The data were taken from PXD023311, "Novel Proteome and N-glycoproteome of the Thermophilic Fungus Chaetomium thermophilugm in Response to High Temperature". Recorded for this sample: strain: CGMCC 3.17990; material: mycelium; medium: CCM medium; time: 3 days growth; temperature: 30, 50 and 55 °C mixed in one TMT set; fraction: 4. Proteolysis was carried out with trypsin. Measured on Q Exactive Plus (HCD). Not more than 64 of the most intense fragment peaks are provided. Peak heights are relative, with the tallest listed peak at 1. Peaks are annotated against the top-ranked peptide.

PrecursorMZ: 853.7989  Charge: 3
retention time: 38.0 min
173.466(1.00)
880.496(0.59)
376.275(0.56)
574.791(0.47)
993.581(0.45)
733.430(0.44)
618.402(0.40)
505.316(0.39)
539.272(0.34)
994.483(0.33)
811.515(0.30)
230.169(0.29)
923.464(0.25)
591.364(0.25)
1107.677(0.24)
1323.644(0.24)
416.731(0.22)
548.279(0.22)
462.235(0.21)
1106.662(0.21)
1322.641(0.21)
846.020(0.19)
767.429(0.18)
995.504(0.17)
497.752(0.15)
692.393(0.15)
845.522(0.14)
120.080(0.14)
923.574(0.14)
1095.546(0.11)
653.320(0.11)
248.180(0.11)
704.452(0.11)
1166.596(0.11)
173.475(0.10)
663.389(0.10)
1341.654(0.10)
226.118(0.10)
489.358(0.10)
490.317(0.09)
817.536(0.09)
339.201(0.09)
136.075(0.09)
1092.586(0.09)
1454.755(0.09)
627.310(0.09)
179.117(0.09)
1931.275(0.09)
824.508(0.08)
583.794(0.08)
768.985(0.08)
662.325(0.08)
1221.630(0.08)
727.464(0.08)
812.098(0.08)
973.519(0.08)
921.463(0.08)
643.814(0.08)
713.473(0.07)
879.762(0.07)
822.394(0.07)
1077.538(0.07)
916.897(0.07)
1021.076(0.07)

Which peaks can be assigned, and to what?
y1 +K[+229.1629] 376.275, y2 +E 505.316, y3 +L 618.402, y4 +D 733.430, y5 +F 880.496, y6 +I 993.581, y7 +I 1106.662, b3 +[+229.1629]-YWL 692.393, b5 +C[+57.0215]A 923.464, b7 +AT 1095.546, b8 +A 1166.596, b7-H2O 1077.538, b10-H2O 1322.641, immonium F 120.080, immonium Y 136.075, intact tag 230.169, b10-H2O iso1 1323.644

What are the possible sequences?
[+229.1629]-YWLC[+57.0215]AATASSIIIFDLEK[+229.1629]
Assignment confidence: 0.99
Other possibilities: none

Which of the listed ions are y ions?
y1, y2, y3, y4, y5, y6 and y7.

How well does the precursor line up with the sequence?
Since the calculated m/z is 853.8026, the error works out to -4.4 ppm.

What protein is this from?
Putative guanine nucleotide-binding protein (CTHT_0047160, G0S9U0, Chaetomium thermophilum), residues 246 to 263.